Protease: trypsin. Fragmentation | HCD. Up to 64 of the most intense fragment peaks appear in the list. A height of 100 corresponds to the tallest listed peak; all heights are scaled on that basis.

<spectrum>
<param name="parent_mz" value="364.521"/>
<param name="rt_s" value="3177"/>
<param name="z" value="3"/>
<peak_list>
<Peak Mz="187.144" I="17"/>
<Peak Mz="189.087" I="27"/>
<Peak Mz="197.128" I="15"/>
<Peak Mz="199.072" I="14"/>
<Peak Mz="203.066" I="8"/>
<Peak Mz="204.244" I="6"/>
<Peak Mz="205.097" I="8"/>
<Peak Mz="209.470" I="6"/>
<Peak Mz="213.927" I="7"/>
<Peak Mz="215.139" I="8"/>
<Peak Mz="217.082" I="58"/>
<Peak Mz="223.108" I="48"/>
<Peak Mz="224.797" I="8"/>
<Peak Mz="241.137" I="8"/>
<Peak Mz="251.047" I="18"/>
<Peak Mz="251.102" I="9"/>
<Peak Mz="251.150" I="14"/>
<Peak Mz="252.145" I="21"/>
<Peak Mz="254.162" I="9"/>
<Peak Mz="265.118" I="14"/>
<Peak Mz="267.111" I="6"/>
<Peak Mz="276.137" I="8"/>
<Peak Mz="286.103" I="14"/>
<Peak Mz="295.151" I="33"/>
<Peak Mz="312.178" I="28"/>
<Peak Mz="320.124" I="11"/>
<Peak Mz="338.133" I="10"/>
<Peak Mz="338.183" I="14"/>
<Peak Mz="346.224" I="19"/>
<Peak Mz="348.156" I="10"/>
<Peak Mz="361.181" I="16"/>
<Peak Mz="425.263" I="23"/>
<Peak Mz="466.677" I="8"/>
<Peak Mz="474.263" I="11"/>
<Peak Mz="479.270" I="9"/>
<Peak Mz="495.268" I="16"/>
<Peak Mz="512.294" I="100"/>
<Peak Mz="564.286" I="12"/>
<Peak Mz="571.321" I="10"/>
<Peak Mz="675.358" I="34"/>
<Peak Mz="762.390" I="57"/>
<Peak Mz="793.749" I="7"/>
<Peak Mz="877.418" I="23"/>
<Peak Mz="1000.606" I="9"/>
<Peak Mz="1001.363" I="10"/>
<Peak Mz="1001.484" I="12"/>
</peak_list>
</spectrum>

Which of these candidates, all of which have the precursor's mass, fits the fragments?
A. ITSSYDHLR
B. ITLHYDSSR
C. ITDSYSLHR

The peptide is ITDSYSLHR (C). The number of matched b and y ions is 3 for A, 2 for B and 8 for C.

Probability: 0.99
Ions assigned: 312.178 -> y2 | 425.263 -> y3 | 512.294 -> y4 | 675.358 -> y5 | 338.183 -> y5++ | 762.390 -> y6 | 877.418 -> y7 | 215.139 -> b2 | 295.151 -> y2-NH3 | 495.268 -> y4-NH3 | 197.128 -> b2-H2O | 187.144 -> a2 | 189.087 -> TD-CO internal | 199.072 -> TD-H2O internal | 203.066 -> DS internal | 217.082 -> TD internal | 223.108 -> SY-CO internal | 251.102 -> SY internal | 251.150 -> LH internal | 320.124 -> SYS-H2O internal | 338.133 -> SYS internal